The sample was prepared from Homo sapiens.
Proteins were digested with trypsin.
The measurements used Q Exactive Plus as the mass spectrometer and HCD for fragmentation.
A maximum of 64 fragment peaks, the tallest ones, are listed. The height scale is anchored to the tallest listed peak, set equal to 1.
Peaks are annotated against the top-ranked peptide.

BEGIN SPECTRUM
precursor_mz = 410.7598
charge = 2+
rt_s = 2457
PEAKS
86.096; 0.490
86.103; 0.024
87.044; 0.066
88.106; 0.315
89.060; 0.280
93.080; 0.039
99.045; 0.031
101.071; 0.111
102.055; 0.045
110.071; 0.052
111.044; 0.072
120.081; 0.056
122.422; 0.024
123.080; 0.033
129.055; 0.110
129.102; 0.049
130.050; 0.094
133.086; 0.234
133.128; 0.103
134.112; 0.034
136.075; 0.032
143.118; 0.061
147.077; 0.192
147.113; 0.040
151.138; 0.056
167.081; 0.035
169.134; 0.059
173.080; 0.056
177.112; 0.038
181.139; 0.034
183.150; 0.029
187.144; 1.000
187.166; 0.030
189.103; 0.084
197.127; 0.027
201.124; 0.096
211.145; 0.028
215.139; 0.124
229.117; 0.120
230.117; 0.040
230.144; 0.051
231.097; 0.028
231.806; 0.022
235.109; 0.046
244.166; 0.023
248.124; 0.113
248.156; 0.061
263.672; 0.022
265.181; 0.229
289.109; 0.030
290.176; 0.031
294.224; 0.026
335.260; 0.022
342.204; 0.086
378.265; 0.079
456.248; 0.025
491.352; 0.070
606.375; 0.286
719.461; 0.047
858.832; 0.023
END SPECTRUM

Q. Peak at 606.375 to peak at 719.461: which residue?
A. It works out to 113.086, which fits leucine or isoleucine (L/I) (residue mass 113.084).

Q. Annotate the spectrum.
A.
* 151.138 = y1+
* 265.181 = y2+
* 378.265 = y3+
* 491.352 = y4+
* 606.375 = y5+
* 719.461 = y6+
* 215.139 = b2+
* 133.128 = y1-H2O+
* 134.112 = y1-NH3+
* 248.156 = y2-NH3+
* 197.127 = b2-H2O+
* 187.144 = a2+
* 201.124 = int(LD-CO)
* 229.117 = int(LD)
* 342.204 = int(LDL)
* 456.248 = int(DLIN)
* 86.096 = imm(L/I)

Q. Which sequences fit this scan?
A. TLDLINK[Label:2H(4)], near certain, 99%

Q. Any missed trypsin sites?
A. Missed cleavages: none.

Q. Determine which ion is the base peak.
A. What appears at m/z 187.144 is a2+, namely the first 2 residues (TL), charge 1+, minus CO.